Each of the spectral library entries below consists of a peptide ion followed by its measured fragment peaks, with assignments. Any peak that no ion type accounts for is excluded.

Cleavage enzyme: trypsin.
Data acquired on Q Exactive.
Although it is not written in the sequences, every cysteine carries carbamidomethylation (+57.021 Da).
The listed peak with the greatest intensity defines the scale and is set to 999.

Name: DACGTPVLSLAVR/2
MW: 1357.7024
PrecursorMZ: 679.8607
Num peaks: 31
133.044 283 imm C(cam)
143.118 15 int AV-CO
158.093 20 y(1)-NH3
159.077 131 a(2)
169.134 71 int PV-CO
171.113 14 int AV
175.119 99 y(1)
187.072 84 b(2)
197.129 80 int PV
201.124 17 int LS
218.060 60 int CG
257.161 14 y(2)-NH3
274.187 18 y(2)
310.214 38 int PVL
319.108 75 a(3)
328.198 13 y(3)-NH3
345.226 29 y(3)
347.102 65 b(3)
397.245 30 int PVLS
458.309 31 y(4)
469.295 12 y(9)-H2O^2+
545.342 105 y(5)
581.363 25 int PVLSLA
658.426 147 y(6)
757.494 64 y(7)
837.518 27 y(8)-NH3
854.549 999 y(8)
955.591 50 y(9)
994.610 66 y(10)-H2O
1012.618 205 y(10)
1172.639 29 y(11)
P(correct): 99%

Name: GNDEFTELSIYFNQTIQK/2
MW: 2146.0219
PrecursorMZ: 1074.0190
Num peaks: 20
120.080 999 imm F
129.102 375 y(1)-H2O
136.076 669 imm Y
147.113 269 y(1)
172.071 679 b(2)
243.108 174 int NQ
245.076 853 int DE
257.161 315 y(2)-H2O
258.144 717 y(2)-NH3
270.072 261 b(3)-NH3
275.172 448 y(2)
287.098 957 b(3)
359.121 179 int NDE
399.116 309 b(4)-NH3
489.304 544 y(4)
600.335 268 y(5)-NH3
731.408 347 y(6)
878.462 441 y(7)
1041.528 786 y(8)
1241.638 311 y(10)
P(correct): 99%

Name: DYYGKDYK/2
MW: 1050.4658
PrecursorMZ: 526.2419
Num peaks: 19
129.103 500 y(1)-H2O
130.087 163 y(1)-NH3
136.076 937 imm Y
147.113 209 y(1)
186.124 138 int GK
221.094 14 int YG
244.130 24 int KD
251.103 999 a(2)
279.099 114 b(2)
292.168 38 y(2)-H2O
301.152 99 int GKD
310.177 293 y(2)
425.204 112 y(3)
464.215 238 int YGKD
553.298 34 y(4)
599.280 25 a(5)
610.325 134 y(5)
627.281 36 b(5)
773.381 193 y(6)
P(correct): 99%